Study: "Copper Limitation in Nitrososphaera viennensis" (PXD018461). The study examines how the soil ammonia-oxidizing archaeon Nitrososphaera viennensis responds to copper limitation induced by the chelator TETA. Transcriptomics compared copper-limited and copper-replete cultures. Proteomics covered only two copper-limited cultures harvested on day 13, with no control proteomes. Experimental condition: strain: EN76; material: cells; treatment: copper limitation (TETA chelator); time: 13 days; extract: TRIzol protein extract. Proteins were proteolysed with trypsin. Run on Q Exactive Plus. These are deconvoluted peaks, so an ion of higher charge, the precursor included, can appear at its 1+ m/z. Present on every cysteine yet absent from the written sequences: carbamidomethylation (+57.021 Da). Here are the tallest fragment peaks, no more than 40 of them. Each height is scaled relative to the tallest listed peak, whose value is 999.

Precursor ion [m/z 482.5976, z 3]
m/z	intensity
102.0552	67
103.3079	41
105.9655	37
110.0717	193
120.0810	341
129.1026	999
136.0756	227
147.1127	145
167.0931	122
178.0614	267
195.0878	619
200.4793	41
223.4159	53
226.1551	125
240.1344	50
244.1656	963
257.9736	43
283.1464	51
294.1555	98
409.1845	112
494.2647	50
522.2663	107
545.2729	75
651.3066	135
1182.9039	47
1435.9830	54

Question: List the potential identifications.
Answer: GHVDLEKFYIPK (99%)

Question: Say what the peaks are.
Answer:
| m/z | ion |
|---|---|
| 102.0552 | imm. E |
| 110.0717 | imm. H |
| 120.0810 | imm. F |
| 129.1026 | y1-H2O |
| 136.0756 | imm. Y |
| 147.1127 | y1 |
| 167.0931 | a2 |
| 195.0878 | b2 |
| 226.1551 | y2-H2O |
| 244.1656 | y2 |
| 294.1555 | b3 |
| 409.1845 | b4 |
| 522.2663 | b5 |
| 545.2729 | b9++ |
| 651.3066 | b6 |